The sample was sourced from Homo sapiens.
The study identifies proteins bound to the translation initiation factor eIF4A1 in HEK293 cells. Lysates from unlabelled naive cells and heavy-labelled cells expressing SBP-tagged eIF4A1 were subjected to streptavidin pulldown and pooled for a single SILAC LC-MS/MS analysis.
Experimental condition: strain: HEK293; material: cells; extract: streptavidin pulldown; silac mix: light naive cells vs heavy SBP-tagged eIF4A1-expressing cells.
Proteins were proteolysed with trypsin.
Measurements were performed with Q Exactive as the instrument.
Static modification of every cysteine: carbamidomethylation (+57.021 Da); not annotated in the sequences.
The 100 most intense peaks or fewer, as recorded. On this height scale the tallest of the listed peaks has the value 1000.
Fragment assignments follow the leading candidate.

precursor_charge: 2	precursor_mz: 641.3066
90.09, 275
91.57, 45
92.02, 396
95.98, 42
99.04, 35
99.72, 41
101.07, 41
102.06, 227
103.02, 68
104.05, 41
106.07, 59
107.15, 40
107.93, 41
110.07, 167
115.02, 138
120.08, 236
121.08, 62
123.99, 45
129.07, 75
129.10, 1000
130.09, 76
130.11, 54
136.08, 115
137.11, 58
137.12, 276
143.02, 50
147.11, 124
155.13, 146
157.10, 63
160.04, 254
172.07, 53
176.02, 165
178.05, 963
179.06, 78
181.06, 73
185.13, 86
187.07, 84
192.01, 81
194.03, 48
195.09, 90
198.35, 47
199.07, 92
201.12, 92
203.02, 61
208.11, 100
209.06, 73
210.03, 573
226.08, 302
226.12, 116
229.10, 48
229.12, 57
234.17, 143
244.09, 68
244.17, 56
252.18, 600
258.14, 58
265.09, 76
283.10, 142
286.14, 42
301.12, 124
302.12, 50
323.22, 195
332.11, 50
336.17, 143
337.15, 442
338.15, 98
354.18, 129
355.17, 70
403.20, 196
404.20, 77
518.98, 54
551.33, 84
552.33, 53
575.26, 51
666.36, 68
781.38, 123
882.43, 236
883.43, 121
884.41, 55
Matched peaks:
mz,ion
102.06,a1
137.12,y1-H2O
155.13,y1
226.08,b2-H2O
234.17,y2-H2O
244.09,b2
252.18,y2
258.14,int. GVT
283.10,b3-H2O
301.12,b3
302.12,b3 isotope
323.22,y3
332.11,int. TDD
551.33,y5
552.33,y5 isotope
666.36,y6
781.38,y7
882.43,y8
883.43,y8 isotope
Best candidate: ENGVTDDLDAPK[Label:13C(6)15N(2)], 0.99
Modifications: a heavy SILAC label on K12; Elemental formula: C46[13C]6H84N12[15N]2O23; Calculated monoisotopic mass: 1280.5976 Da; Error: +0.8 ppm; Share of listed intensity explained: 27%; Organism: Homo sapiens; Measured neutral mass: 1280.599 Da; Order not shown by the fragments: E1-N2, L8-D9